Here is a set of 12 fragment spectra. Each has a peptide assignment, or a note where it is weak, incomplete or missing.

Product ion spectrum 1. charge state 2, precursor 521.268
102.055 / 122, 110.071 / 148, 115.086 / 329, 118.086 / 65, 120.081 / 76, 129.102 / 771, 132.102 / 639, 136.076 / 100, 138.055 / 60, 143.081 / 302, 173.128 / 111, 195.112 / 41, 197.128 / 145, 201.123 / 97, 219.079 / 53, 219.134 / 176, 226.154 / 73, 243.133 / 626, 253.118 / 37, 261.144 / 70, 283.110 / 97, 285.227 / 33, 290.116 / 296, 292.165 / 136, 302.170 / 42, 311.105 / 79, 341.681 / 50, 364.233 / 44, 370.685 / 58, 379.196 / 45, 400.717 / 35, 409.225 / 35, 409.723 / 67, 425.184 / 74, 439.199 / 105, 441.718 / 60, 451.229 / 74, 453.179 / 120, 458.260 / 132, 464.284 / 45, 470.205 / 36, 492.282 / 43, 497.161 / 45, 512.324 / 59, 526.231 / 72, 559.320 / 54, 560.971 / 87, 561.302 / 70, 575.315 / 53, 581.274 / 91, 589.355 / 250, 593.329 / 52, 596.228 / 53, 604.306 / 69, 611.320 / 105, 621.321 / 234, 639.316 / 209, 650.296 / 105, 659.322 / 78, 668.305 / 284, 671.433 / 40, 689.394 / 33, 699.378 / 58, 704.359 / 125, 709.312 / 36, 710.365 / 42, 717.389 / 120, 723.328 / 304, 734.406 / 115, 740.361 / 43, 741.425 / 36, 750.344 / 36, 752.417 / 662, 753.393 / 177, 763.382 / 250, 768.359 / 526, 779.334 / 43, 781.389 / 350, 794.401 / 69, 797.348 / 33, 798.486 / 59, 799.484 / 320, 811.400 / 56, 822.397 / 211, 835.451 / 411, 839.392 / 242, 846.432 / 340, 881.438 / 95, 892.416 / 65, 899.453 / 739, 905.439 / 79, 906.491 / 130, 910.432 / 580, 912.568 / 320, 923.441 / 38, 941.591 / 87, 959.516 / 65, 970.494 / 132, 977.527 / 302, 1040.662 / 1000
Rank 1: AAM(ox)YKSLEL
ID confidence: 99%
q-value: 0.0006
Interpreted peaks: immonium E 102.055, a2 115.086, y1 132.102, immonium Y 136.076, b2 143.081, y2-H2O 243.133, y2 261.144, b3 290.116, int YKS 379.196, a4 425.184, int M(ox)YK 439.199, y7-NH3^2+ 441.718, b4 453.179, int KSLE 458.260, int YKSL 492.282, int M(ox)YKS 526.231, b5 581.274, y5 589.355, b6-CH4SO 604.306, b6-H2O 650.296, b6 668.305, b7-CH4SO 717.389, y6-H2O 734.406, y6 752.417, a7 753.393, b7-H2O 763.382, b7 781.389, y7-CH4SO 835.451, b8-CH4SO 846.432, y7-H2O 881.438, b8-H2O 892.416, y7 899.453, y8-CH4SO 906.491, b8 910.432, y8 970.494

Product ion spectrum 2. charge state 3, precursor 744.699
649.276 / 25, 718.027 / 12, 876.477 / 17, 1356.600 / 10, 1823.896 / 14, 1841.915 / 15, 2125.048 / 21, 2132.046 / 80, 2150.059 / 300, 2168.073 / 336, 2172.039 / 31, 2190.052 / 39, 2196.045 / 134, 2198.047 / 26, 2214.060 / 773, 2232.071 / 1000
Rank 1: KM(ox)DSRGEHRQDRRERPY
ID confidence: 60%
Runners-up: something unlisted (prob. 40%)
Interpreted peaks: y6 876.477, b11 1356.600, y14-H2O 1823.896, y14 1841.915, precursor 2232.071

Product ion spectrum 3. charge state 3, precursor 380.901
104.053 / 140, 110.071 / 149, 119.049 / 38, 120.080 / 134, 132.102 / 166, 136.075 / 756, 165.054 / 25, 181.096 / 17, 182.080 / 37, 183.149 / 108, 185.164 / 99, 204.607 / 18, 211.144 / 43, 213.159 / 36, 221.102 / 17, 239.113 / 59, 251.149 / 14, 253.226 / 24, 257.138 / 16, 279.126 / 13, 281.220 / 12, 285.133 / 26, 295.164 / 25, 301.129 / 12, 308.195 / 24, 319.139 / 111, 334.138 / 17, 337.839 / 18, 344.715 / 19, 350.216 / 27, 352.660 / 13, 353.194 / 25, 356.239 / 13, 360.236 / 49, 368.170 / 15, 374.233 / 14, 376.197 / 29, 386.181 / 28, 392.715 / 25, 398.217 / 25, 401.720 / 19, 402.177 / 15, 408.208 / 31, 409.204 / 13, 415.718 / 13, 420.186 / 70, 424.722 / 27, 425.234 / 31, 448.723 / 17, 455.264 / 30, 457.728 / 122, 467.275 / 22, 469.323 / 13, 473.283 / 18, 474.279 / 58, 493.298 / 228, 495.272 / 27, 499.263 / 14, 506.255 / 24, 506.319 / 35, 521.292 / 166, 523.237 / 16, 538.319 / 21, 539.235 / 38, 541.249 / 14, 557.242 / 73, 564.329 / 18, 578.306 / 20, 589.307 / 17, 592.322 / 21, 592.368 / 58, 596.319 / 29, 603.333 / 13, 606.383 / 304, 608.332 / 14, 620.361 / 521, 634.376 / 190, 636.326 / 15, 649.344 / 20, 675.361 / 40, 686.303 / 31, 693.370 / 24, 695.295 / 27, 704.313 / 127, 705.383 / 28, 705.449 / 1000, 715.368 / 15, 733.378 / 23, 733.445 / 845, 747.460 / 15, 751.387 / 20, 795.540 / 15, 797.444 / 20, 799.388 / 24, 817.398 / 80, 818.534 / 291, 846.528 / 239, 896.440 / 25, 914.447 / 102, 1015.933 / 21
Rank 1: VLHRNLIYL
ID confidence: 99%
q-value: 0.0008
Interpreted peaks: immonium H 110.071, y1 132.102, immonium Y 136.075, a2 185.164, b2 213.159, y2 295.164, b3 350.216, int HRN 408.208, b4 506.319, int LHRN 521.292, a5 592.368, b5-NH3 603.333, b5 620.361, a6 705.449, b6 733.445, a7 818.534, b7 846.528

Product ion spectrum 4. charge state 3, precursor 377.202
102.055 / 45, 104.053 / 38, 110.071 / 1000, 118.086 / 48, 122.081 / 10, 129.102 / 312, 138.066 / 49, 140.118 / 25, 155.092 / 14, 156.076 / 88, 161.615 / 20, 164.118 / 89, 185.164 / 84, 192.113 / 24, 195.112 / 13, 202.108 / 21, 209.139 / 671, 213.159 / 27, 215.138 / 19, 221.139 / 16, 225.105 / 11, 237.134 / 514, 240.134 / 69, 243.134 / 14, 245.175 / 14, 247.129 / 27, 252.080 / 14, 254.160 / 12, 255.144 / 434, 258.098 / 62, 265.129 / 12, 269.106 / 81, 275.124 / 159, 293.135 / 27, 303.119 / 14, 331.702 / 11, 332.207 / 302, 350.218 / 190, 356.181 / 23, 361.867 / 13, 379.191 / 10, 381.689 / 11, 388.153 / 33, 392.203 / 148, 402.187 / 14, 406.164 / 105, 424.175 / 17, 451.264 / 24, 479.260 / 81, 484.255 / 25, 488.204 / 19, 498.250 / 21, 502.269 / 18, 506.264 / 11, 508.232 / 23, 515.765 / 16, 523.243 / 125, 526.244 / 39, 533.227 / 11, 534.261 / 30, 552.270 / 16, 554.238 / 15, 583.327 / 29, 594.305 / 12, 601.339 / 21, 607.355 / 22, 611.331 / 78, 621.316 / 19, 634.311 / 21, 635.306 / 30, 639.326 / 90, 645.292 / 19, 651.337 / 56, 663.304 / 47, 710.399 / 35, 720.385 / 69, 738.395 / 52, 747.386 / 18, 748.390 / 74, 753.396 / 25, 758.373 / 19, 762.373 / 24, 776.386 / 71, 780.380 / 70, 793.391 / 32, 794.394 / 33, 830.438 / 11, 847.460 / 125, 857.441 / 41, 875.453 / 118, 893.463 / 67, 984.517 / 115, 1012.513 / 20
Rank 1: HVIEKMHHV
ID confidence: 99%
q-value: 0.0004
Interpreted peaks: immonium E 102.055, immonium M 104.053, immonium H 110.071, y1 118.086, int VI-CO 185.164, a2 209.139, int VI 213.159, int IE-CO 215.138, b2 237.134, b4^2+ 240.134, int IE 243.134, int HH-CO 247.129, y2 255.144, int MH 269.106, int HH 275.124, b3-H2O 332.207, b3 350.218, y6-H2O^2+ 381.689, y3 392.203, int MHH 406.164, a4 451.264, b4 479.260, b8-NH3^2+ 498.250, int IEKM 502.269, y4 523.243, int EKMH 526.244, int KMHH 534.261, b5 607.355, y5-NH3 634.311, y5 651.337, a6 710.399, b6-H2O 720.385, b6 738.395, y6-H2O 762.373, y6 780.380, a7 847.460, b7-H2O 857.441, b7 875.453, y7 893.463, a8 984.517, b8 1012.513

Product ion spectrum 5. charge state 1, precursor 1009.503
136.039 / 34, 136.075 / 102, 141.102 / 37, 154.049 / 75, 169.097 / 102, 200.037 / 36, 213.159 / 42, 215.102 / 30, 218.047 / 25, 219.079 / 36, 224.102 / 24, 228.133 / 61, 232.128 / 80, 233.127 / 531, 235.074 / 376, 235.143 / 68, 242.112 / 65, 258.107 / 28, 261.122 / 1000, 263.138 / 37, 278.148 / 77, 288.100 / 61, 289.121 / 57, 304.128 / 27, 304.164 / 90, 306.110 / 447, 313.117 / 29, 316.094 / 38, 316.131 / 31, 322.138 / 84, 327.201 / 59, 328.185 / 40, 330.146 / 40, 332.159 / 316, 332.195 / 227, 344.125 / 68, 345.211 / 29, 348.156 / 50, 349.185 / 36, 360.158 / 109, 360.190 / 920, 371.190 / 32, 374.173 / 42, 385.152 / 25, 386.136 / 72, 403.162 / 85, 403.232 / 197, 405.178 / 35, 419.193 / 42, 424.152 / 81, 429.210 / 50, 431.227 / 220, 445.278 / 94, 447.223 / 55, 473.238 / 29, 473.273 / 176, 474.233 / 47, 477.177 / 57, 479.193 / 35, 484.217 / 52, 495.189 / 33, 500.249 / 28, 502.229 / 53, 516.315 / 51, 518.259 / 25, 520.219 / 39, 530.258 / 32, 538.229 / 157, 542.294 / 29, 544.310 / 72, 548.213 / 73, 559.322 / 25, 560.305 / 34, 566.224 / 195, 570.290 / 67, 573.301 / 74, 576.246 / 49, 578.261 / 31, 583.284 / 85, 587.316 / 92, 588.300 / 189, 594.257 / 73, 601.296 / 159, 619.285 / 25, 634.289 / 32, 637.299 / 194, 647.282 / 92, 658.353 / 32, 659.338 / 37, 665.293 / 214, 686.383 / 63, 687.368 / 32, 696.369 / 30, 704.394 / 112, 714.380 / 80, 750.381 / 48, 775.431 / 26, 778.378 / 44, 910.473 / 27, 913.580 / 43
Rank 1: SM(ox)APYVLNV
ID confidence: 99%
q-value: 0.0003
Interpreted peaks: immonium Y 136.075, y2 232.128, b2 235.074, b3-CH4SO 242.112, b3 306.110, y3-H2O 327.201, y3 345.211, b4-H2O 385.152, b4 403.162, b5-CH4SO 502.229, a5 538.229, b5-H2O 548.213, b5 566.224, b6-CH4SO 601.296, a6 637.299, b6-H2O 647.282, b6 665.293, y6-NH3 687.368, y6 704.394, b7-CH4SO 714.380, a7 750.381, y7 775.431, b7 778.378

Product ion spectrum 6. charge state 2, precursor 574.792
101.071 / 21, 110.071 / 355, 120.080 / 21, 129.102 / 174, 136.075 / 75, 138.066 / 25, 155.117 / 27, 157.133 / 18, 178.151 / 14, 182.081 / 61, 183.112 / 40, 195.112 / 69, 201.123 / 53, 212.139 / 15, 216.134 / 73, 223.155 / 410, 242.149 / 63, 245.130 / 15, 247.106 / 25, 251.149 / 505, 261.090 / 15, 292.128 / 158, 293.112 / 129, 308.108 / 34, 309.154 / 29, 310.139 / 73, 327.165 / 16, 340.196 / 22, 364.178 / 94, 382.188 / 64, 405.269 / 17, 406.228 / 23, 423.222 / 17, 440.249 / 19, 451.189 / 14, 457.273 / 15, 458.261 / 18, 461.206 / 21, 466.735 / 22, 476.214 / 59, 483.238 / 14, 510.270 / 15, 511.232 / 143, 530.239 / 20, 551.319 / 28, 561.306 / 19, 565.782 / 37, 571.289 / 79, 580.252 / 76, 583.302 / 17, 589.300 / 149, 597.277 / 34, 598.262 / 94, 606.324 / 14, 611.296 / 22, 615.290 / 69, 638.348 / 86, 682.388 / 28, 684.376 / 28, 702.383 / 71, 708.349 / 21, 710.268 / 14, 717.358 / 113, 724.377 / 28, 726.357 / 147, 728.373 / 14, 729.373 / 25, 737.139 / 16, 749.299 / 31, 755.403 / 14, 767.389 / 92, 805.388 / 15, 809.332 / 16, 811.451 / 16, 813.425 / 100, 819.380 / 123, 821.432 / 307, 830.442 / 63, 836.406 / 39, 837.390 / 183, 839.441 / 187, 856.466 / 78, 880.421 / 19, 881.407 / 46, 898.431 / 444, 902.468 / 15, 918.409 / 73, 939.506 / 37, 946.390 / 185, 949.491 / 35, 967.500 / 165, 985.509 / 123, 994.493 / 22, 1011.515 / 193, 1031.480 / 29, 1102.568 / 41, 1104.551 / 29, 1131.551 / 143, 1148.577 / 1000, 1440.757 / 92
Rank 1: HLMESKLQY
ID confidence: 99%
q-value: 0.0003
Interpreted peaks: immonium Q 101.071, immonium H 110.071, immonium Y 136.075, y1 182.081, int SK 216.134, a2 223.155, int LQ 242.149, int LM 245.130, b2 251.149, int ME 261.090, y2-H2O 292.128, y2-NH3 293.112, y2 310.139, b3-H2O 364.178, b3 382.188, y3 423.222, int SKLQ 457.273, int ESKL 458.261, int LMES 461.206, int MESK 476.214, a4 483.238, b4 511.232, y4 551.319, precursor-H2O^2+ 565.782, b5-H2O 580.252, b5 598.262, y5 638.348, b6-H2O 708.349, b6 726.357, y6 767.389, a7 811.451, b7-H2O 821.432, b7 839.441, y7-H2O 880.421, y7-NH3 881.407, y7 898.431, a8 939.506, b8-H2O 949.491, b8 967.500, y8-NH3 994.493, y8 1011.515, precursor 1148.577

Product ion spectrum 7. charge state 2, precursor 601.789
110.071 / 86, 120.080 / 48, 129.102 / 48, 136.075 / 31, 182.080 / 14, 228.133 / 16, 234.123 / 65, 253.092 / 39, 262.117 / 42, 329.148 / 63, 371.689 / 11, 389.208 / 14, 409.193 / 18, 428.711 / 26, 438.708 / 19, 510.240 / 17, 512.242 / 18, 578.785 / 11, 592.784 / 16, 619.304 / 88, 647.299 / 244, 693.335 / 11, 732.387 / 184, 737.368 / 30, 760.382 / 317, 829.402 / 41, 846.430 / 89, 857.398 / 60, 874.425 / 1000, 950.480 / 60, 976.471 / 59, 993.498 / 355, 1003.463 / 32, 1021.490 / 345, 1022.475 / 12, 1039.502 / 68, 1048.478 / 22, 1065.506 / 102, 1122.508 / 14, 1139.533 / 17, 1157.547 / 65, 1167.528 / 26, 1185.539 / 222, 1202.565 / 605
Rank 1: HDRTHLNFY
ID confidence: 99%
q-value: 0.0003
Interpreted peaks: immonium H 110.071, immonium F 120.080, immonium Y 136.075, y1 182.080, int LN 228.133, int NF-CO 234.123, b2 253.092, int NF 262.117, y2 329.148, b6-H2O^2+ 371.689, b3 409.193, b7-H2O^2+ 428.711, b4 510.240, precursor-H2O^2+ 592.784, a5 619.304, b5 647.299, y5 693.335, a6 732.387, b6 760.382, a7 846.430, b7-NH3 857.398, b7 874.425, y7 950.480, a8 993.498, b8 1021.490, y8-NH3 1048.478, y8 1065.506, precursor 1202.565

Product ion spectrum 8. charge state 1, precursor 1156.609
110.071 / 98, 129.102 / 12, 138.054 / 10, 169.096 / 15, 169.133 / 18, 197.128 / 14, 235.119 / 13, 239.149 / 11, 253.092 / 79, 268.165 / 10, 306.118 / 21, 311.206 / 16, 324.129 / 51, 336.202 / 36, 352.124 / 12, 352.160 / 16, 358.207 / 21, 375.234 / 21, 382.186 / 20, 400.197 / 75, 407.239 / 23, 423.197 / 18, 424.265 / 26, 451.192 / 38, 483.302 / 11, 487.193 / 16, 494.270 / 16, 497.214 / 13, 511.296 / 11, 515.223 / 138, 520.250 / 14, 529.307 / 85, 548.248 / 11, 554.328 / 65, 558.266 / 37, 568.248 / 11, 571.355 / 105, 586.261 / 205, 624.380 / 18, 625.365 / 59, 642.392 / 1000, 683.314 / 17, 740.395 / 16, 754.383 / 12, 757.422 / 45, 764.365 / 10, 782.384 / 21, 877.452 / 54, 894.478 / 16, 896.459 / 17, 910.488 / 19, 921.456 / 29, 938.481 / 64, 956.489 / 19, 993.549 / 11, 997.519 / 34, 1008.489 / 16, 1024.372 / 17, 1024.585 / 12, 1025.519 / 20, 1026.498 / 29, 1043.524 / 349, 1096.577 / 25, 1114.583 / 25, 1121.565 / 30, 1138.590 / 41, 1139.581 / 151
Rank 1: YVHDAPVRSL
ID confidence: 99%
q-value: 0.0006
Interpreted peaks: immonium H 110.071, int AP 169.096, int PV-CO 169.133, int PV 197.128, int HD 253.092, int APV 268.165, int HDA 324.129, int VHD 352.160, y3 375.234, b3 400.197, int VHDA 423.197, int APVR 424.265, b4 515.223, y5-NH3 554.328, a5 558.266, b5-H2O 568.248, y5 571.355, b5 586.261, y6-H2O 624.380, y6-NH3 625.365, y6 642.392, b6 683.314, y7-NH3 740.395, a7 754.383, y7 757.422, b7-H2O 764.365, b7 782.384, y8-NH3 877.452, y8 894.478, a8 910.488, b8-NH3 921.456, b8 938.481, y9 993.549, a9 997.519, b9-NH3 1008.489, b9 1025.519, precursor-H2O 1138.590, precursor-NH3 1139.581

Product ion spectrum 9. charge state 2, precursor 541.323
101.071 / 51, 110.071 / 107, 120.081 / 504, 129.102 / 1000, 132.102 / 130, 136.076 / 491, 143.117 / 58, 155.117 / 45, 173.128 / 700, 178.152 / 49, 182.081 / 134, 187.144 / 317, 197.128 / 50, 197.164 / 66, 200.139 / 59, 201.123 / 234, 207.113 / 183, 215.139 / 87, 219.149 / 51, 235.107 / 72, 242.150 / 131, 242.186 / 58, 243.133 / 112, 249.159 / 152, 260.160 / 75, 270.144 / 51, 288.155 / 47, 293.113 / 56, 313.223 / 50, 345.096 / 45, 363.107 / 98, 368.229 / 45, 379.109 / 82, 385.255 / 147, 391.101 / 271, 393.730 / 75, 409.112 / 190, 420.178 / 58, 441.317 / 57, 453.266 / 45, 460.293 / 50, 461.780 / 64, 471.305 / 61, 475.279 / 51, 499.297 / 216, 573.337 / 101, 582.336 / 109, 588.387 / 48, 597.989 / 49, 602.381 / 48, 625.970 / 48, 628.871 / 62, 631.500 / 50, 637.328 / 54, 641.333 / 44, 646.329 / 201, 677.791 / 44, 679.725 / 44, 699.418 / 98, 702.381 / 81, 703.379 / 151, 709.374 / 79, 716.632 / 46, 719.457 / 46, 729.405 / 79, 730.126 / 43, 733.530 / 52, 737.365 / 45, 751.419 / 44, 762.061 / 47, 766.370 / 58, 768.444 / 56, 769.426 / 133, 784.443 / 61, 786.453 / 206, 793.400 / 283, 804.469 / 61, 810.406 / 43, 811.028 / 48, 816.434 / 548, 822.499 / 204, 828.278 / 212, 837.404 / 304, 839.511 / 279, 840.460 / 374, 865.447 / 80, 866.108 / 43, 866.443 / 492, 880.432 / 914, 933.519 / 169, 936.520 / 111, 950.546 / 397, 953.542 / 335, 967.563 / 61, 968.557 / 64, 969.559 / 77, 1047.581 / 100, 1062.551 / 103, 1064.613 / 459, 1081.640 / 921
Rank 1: KLAKFSFQI
ID confidence: 99%
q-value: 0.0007
Interpreted peaks: immonium Q 101.071, immonium F 120.081, y1 132.102, y2-H2O 242.150, b2 242.186, y2-NH3 243.133, y2 260.160, b3 313.223, b4 441.317, b5 588.387, y5 641.333, y6-H2O 751.419, y6 769.426, b7-H2O 804.469, y7 840.460, b8-NH3 933.519, y8-NH3 936.520, b8 950.546, y8 953.542, precursor 1081.640

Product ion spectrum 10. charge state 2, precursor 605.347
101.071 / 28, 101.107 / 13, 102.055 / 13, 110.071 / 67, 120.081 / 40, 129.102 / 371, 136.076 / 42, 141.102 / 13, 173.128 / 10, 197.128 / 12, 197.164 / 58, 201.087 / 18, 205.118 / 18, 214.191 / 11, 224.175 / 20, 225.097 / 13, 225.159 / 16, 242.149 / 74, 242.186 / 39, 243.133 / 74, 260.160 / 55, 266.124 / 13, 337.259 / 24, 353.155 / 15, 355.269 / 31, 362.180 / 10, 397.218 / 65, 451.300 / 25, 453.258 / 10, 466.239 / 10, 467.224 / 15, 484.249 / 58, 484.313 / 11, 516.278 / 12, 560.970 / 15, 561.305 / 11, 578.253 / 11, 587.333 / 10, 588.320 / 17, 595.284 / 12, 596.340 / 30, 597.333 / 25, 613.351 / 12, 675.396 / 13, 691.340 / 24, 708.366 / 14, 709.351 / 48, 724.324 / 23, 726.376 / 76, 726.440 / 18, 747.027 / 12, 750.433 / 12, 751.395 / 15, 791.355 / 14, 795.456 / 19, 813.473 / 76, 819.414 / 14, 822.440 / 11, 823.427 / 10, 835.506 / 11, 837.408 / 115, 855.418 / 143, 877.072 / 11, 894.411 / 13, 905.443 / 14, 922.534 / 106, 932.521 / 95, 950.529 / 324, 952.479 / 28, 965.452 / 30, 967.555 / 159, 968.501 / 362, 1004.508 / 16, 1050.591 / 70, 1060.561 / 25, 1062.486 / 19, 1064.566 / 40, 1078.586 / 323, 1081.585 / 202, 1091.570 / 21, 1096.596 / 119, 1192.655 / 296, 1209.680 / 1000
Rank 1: KLLEELSHQL
ID confidence: 99%
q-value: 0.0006
Interpreted peaks: immonium Q 101.071, a1 101.107, immonium E 102.055, immonium H 110.071, a2 214.191, b2-H2O 224.175, int SH 225.097, b2-NH3 225.159, y2-H2O 242.149, b2 242.186, y2-NH3 243.133, y2 260.160, int HQ 266.124, b3-H2O 337.259, int SHQ 353.155, b3 355.269, y3 397.218, y4-H2O 466.239, y4-NH3 467.224, y4 484.249, b4 484.313, precursor-H2O^2+ 596.340, y5 597.333, b5 613.351, y6-H2O 708.366, y6-NH3 709.351, y6 726.376, b6 726.440, b7-H2O 795.456, b7 813.473, y7-H2O 837.408, y7 855.418, a8 922.534, b8-H2O 932.521, b8 950.529, y8 968.501, a9 1050.591, y9-NH3 1064.566, b9 1078.586, y9 1081.585, precursor 1209.680

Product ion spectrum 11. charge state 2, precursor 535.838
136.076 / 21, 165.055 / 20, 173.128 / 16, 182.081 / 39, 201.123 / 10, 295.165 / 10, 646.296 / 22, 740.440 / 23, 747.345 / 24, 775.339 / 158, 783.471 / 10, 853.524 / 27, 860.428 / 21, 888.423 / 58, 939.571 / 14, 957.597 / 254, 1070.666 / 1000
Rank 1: SLIARLERL
ID confidence: 85%
Runners-up: something unlisted (prob. 15%)
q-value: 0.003
Interpreted peaks: a2 173.128, b2 201.123, y6-NH3 740.440, b7 783.471, y7-NH3 853.524, b8 939.571, precursor 1070.666

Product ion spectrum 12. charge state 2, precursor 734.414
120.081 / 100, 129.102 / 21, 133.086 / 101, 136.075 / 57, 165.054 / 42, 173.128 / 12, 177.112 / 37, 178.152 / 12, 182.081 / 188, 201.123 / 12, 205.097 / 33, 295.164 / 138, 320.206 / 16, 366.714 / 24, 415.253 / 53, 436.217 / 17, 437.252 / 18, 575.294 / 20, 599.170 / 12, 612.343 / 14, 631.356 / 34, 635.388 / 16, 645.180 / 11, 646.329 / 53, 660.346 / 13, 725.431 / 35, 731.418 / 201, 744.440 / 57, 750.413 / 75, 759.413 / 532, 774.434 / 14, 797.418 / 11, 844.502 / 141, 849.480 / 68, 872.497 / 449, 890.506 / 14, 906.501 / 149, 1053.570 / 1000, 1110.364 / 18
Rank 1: no peptide assigned

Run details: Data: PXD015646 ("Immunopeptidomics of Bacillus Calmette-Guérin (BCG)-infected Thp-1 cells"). Protease digestion: not performed. These spectra were measured on Orbitrap Fusion Lumos.